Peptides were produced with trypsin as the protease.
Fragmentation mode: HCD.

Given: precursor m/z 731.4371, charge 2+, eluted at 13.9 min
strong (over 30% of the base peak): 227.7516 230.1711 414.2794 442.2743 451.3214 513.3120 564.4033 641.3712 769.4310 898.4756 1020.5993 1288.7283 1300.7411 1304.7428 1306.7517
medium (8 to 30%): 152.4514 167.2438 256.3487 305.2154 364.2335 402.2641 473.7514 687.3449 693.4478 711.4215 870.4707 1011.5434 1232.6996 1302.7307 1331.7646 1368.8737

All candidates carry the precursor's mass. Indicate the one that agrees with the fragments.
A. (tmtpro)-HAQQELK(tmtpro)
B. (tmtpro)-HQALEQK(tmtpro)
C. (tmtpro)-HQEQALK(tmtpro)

The peptide is (tmtpro)-HAQQELK(tmtpro) (A). Match counts for b and y ions: 9 for A, 5 for B and 6 for C.

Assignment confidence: confident
Matched peaks:
cleaved tag 305.2154
a1 414.2794
b1 442.2743
y1 451.3214
b2 513.3120
y2 564.4033
b3 641.3712
y3 693.4478
b4 769.4310
b5 898.4756
y6 1020.5993